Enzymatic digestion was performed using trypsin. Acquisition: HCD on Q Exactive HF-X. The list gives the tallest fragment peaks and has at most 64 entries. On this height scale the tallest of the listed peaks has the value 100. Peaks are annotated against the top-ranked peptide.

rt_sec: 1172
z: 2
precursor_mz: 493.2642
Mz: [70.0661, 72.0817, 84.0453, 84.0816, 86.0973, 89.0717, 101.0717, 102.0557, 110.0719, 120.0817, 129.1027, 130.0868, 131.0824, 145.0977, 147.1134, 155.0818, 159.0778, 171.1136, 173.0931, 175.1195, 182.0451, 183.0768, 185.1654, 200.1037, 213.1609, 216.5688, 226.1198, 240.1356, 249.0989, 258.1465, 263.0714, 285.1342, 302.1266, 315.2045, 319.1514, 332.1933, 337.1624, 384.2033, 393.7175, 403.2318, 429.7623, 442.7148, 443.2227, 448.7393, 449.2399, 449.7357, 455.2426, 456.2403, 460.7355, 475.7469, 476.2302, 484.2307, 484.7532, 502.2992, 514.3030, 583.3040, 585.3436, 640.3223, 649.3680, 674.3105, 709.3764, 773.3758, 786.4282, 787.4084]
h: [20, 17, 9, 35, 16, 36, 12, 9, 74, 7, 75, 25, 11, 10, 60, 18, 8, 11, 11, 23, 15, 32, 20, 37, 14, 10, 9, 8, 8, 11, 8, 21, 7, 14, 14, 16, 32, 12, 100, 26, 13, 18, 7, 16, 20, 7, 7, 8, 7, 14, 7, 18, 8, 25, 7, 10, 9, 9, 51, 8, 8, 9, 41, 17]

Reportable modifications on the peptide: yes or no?
Nope.

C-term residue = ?
Lysine [K].

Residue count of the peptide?
A total of 9 residues.

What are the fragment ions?
y1+ (147.1134); y3+ (332.1933); y4+ (403.2318); y5+ (502.2992); y6+ (649.3680); y7+ (786.4282); y7++ (393.7175); b2+ (200.1037); b3+ (337.1624); b4+ (484.2307); b5+ (583.3040); y1-H2O+ (129.1027); y1-NH3+ (130.0868); y2-NH3+ (258.1465); b2-NH3+ (183.0768); b3-H2O+ (319.1514); parent-NH3++ (484.7532); internal VA (171.1136); internal HF (285.1342); internal HFV (384.2033); internal HFVA (455.2426); imm. V (72.0817); imm. Q-NH3 (84.0453); imm. K-NH3 (84.0816); imm. Q (101.0717); imm. H (110.0719); imm. F (120.0817)

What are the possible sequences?
1) AQHFVAGQK 0.99

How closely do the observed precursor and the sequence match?
The mass error is -0.3 ppm, as the calculated m/z is 493.2643.

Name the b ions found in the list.
b2, b3, b4 and b5.

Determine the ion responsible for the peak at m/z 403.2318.
The peak at m/z 403.2318 is assigned to y4+, which represents the last 4 residues (AGQK), charge 1+.